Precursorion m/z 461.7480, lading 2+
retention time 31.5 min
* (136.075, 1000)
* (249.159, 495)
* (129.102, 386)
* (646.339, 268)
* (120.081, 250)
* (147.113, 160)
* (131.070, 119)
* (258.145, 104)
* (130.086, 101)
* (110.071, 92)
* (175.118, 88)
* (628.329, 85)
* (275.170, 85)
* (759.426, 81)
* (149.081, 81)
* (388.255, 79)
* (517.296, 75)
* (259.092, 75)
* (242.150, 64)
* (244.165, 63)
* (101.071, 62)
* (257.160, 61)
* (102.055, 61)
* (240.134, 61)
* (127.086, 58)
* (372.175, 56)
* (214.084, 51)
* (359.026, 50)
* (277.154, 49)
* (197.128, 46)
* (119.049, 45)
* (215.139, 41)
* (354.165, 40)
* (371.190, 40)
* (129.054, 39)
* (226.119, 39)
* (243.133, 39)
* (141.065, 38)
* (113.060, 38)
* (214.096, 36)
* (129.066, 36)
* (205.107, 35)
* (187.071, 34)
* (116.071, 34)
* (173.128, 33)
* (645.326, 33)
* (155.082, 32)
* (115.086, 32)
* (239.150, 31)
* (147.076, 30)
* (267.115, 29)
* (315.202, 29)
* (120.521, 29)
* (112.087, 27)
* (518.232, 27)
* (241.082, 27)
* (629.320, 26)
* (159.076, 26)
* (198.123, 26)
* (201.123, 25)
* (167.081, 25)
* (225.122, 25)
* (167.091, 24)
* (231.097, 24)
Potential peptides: {"YIEELQK": "98%"}
Modified residues: none | Molecular formula: C42H67N9O14 | Calculated mass: 921.4807 Da | Precursor mass error: +0.8 ppm | Explained intensity: 66% | Bond coverage: 6 of 6 | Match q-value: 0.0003 | Order not fixed by the main ion series: none
Peaks accounted for:
Q immonium	101.071
E immonium	102.055
y1-H2O+	129.102
y1-NH3+	130.086
Y immonium	136.075
y1+	147.113
internal-IE-CO	215.139
internal-IE-H2O	225.122
internal-EE-CO	231.097
internal-EE-H2O	241.082
internal-LQ	242.150
internal-IE	243.133
a2+	249.159
y2-H2O+	257.160
y2-NH3+	258.145
internal-EE	259.092
y2+	275.170
b2+	277.154
internal-IEE-H2O	354.165
internal-ELQ	371.190
internal-IEE	372.175
y3+	388.255
y4+	517.296
y5-H2O+	628.329
y5+	646.339
y6+	759.426

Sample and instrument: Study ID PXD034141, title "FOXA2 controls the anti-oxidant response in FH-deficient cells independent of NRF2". Species: Mus musculus. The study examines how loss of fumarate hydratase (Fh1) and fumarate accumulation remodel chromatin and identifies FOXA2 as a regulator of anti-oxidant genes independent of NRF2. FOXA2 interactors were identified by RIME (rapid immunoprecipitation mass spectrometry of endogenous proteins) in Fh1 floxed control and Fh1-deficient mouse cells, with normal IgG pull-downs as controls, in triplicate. Conditions of this sample: strain: Fh1-/- clone 1 cell line; material: cells; genotype: Fh1 knockout; time: 48 hours culture; extract: RIME immunoprecipitation, on-bead tryptic digest. Digestion of the proteins employed trypsin. Which instrument and fragmentation? Q Exactive HF and HCD.